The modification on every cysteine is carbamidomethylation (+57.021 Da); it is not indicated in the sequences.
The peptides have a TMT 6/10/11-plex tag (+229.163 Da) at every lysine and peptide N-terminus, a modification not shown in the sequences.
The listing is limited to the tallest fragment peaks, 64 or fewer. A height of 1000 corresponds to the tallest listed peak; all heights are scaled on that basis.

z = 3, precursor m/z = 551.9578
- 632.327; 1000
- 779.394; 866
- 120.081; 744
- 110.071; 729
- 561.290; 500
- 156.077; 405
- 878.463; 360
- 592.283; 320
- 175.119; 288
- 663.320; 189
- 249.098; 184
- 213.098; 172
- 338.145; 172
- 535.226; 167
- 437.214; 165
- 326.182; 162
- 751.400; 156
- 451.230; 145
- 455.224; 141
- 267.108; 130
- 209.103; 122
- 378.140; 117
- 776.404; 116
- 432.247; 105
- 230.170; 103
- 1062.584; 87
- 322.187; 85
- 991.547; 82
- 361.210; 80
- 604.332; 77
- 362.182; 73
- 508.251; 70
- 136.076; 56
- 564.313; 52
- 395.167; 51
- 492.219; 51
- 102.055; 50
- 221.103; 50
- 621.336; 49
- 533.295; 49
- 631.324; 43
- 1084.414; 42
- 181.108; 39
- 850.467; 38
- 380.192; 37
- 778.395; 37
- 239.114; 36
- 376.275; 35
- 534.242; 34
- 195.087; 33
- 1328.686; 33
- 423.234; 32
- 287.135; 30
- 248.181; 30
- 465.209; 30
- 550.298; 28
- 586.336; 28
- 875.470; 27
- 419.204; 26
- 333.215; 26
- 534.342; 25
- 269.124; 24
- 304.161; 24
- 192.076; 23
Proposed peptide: MAEAFVLAHELGH
Posterior probability: 0.99
Elemental formula: C72[13C]4H117N18[15N]O20S; Calculated monoisotopic mass: 1652.8548 Da; Precursor mass error: -1.9 ppm; Bond coverage: 12 of 12; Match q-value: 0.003; Peptide ends: one end was not made by the enzyme; Residues whose order the peaks leave open: none
Fragment annotation: 156.077: y1 +H | 213.098: y2 +G | 326.182: y3 +L | 455.224: y4 +E | 592.283: y5 +H | 663.320: y6 +A | 776.404: y7 +L | 875.470: y8 +V | 361.210: b1 +M | 432.247: b2 +A | 561.290: b3 +E | 632.327: b4 +A | 779.394: b5 +F | 878.463: b6 +V | 991.547: b7 +L | 1062.584: b8 +A | 1328.686: b10 +HE | 195.087: y2-H2O | 437.214: y4-H2O | 333.215: a1 | 533.295: a3 | 604.332: a4 | 751.400: a5 | 850.467: a6 | 181.108: int(AH-CO) | 209.103: int(AH) | 239.114: int(HE-CO) | 249.098: int(HE-H2O) | 267.108: int(HE) | 322.187: int(LAH) | 338.145: int(AHE) | 362.182: int(HEL-H2O) | 380.192: int(HEL) | 451.230: int(LAHE) | 102.055: immonium E | 110.071: immonium H | 120.081: immonium F | 230.170: intact tag

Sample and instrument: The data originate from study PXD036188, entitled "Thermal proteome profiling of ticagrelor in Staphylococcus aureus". Derived from Staphylococcus aureus. Sample details: tmt mix: ticagrelor doses and temperatures (2D thermal proteome profiling). Proteolysis: trypsin. The spectra were recorded on Q Exactive.